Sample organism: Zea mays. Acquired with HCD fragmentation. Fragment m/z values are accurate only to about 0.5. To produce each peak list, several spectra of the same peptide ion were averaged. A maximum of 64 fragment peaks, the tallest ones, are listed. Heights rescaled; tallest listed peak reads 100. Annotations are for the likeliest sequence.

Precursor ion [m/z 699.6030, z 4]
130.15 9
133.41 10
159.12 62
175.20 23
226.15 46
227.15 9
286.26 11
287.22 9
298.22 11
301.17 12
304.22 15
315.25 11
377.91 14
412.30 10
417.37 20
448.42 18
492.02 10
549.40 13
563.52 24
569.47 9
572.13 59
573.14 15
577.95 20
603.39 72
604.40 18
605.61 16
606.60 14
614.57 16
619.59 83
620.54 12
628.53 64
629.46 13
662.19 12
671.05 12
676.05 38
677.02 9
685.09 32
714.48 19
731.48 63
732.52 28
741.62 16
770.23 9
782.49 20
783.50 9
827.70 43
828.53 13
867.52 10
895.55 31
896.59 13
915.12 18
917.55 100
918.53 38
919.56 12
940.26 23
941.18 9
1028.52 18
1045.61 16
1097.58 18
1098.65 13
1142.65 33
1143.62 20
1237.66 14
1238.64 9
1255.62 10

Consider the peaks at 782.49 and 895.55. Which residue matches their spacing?
Gap: 113.06 | Match: leucine or isoleucine (L/I) | Residue mass: 113.08

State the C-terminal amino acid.
Arginine [R].

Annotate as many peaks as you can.
  175.20 y1 +R
  304.22 y2 +E
  417.37 y3 +L
  603.39 y4 +W
  731.48 y5 +Q
  917.55 y6 +W
  1045.61 y7 +Q
  1142.65 y8 +P
  572.13 y8^2
  301.17 b2 +YH
  782.49 b6
  895.55 b7 +L
  448.42 b7^2
  492.02 b8^2 +S
  1097.58 b9 +D
  549.40 b9^2
  577.95 b10^2 +G
  1255.62 b11 +T
  628.53 b11^2
  685.09 b12^2 +I
  741.62 b13^2 +L
  770.23 b14^2 +G
  827.70 b15^2 +D
  940.26 b17^2 +PQ
  286.26 y2-H2O
  1028.52 y7-NH3
  619.59 b11-H2O^2
  676.05 b12-H2O^2
  714.48 y11^2 or y5-NH3
  1237.66 b11-H2O or b21-H2O^2
  159.12 immonium W
  604.40 y4+i
  732.52 y5+i
  783.50 b6+i
  896.59 b7+i
  918.53 y6+i
  1098.65 b9+i
  1143.62 y8+i

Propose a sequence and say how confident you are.
YHRDPLLSDGTILGDPQWQWLER (high, 99%)

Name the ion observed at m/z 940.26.
At m/z 940.26: b17^2, corresponding to the first 17 residues (YHRDPLLSDGTILGDPQ), charge 2+.

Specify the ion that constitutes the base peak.
The ion y6 accounts for m/z 917.55: the last 6 residues (WQWLER), charge 1+.

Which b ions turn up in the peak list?
b2, b6, b7, b8, b9, b10, b11, b12, b13, b14, b15 and b17.

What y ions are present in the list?
y1, y2, y3, y4, y5, y6, y7 and y8.